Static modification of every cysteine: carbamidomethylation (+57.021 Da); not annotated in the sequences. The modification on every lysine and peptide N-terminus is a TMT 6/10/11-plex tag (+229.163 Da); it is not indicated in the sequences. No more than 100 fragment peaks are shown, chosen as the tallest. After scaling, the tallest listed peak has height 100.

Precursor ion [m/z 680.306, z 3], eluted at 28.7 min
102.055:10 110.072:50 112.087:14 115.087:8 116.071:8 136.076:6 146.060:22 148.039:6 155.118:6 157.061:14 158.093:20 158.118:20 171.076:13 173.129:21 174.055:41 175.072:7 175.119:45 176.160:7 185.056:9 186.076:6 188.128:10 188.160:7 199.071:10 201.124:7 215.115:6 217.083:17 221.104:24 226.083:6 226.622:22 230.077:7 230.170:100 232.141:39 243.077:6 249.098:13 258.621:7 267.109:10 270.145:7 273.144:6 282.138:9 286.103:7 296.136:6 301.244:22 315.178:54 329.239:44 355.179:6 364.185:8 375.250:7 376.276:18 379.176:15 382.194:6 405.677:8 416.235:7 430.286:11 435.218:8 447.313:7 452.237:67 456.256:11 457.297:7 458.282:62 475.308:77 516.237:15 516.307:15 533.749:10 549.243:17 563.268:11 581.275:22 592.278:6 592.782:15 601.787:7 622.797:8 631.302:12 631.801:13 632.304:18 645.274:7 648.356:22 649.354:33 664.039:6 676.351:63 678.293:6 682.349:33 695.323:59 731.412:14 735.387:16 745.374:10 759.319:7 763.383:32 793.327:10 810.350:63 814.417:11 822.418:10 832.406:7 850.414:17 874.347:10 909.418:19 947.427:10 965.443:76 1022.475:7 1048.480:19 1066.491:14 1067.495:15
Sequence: VEW(+31.99)SSDTVDNEHM(+15.99)GR, 90%
Molecular formula: C80[13C]4H128N23[15N]O33S
Intensity explained: 58%
Backbone bonds with an ion: 14 of 14
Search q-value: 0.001
Protein's organism: Mus musculus
Fragment annotation:
immonium E 102.06
immonium H 110.07
immonium R-NH3 112.09
y1-NH3+ 158.09
y1+ 175.12
y2-NH3+ 215.12
y4-CH4SO++ 226.62
intact tag 230.17
y2+ 232.14
y4++ 258.62
a1+ 301.24
y3-CH4SO+ 315.18
b1+ 329.24
y3+ 379.18
a2+ 430.29
y4-CH4SO+ 452.24
b2+ 458.28
y4+ 516.24
y5+ 645.27
a3+ 648.36
b3+ 676.35
y6-CH4SO+ 695.32
a4+ 735.39
b4-H2O+ 745.37
y6+ 759.32
b4+ 763.38
y7-CH4SO+ 810.35
a5+ 822.42
b5-H2O+ 832.41
b5+ 850.41
y7+ 874.35
y8-CH4SO+ 909.42
b6-H2O+ 947.43
b6+ 965.44
b7-H2O+ 1048.48
b7+ 1066.49
b7+ M+1 1067.50

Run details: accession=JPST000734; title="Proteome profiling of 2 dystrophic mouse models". The biological source of the sample is Mus musculus. Recorded for this sample: strain: C57BL/6 background; material: tibialis anterior muscle; health: mixed: healthy and Duchenne muscular dystrophy models; time: 16 weeks of age; multiplexed genotypes: wild type, mdx, mdx52 (3 mice each); fraction: IEF fraction 32. The protease used was trypsin. Instrument and fragmentation method: Q Exactive, HCD.